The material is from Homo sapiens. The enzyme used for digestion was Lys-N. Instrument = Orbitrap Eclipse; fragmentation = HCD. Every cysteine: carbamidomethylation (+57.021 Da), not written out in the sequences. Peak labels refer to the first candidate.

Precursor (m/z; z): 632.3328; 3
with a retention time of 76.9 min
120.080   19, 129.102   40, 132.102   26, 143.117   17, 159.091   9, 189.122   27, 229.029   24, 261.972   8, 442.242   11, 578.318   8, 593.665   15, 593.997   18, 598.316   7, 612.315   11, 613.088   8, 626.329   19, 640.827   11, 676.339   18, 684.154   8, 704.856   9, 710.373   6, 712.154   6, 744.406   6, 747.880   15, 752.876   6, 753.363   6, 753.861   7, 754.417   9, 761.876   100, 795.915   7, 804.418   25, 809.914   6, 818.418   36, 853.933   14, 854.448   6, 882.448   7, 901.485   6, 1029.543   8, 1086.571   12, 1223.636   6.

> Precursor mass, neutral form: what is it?
1893.977 Da [(m/z − 1.00728) × 3].

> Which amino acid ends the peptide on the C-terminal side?
It is leucine or isoleucine (L/I).

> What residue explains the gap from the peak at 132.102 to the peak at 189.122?
The distance between the peaks is 57.020, which fits the residue mass of glycine (G), 57.021.

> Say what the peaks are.
132.102	y1
189.122	y2
442.242	b4
754.417	b7
901.485	b8
1029.543	b9
1086.571	b10
612.315	b11^2+
640.827	b12^2+
676.339	b13^2+
704.856	b14^2+
761.876	b15^2+
818.418	b16^2+
853.933	b17^2+
882.448	b18^2+
598.316	y7-NH3
752.876	b15-H2O^2+
753.363	b15-NH3^2+
626.329	prec-H2O^3+
120.080	Imm-F
753.861	b15-NH3^2+ M+1

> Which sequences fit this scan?
RIGDLQAFQGHGAGNLAGL 99%

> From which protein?
Amino acid transporter heavy chain SLC3A2 (SLC3A2, P08195), residues 226 to 244.

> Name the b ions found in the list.
b4, b7, b8, b9, b10, b11, b12, b13, b14, b15, b16, b17 and b18.